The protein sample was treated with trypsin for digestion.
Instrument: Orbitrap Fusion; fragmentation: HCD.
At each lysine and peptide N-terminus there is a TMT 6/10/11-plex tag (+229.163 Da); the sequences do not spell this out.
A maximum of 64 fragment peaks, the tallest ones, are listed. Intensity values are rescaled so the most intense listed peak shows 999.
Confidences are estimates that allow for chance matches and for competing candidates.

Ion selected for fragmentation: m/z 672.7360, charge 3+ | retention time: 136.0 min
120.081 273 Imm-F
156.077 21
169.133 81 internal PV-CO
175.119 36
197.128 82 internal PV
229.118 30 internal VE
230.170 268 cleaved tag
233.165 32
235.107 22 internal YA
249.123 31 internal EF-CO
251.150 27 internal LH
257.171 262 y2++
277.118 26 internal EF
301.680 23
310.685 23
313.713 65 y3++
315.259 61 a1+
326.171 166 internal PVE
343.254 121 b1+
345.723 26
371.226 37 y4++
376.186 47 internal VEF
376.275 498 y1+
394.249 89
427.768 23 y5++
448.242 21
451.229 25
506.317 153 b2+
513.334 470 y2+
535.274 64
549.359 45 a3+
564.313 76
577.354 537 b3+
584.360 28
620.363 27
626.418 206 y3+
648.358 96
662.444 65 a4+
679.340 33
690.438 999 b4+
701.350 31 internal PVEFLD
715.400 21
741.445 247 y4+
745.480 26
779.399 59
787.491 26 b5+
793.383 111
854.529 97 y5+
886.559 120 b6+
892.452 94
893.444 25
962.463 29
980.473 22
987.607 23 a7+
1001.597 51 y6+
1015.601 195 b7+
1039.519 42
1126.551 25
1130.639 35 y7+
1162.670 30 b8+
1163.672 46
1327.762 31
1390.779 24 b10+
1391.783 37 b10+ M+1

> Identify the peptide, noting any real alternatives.
- IYALPVEFLDLHK	99%
Another precursor seems to contribute: AM(ox)SIMNSFVNDIFER [z=3] - y1+ 175.119, b2+ 448.242, y3+ 451.229, b3+ 535.274, y4+ 564.313, b4+ 648.358, y5+ 679.340, b5+ 779.399, y6+ 793.383, y7+ 892.452, b6+ 893.444, b7+ 980.473, y8+ 1039.519, y9+ 1126.551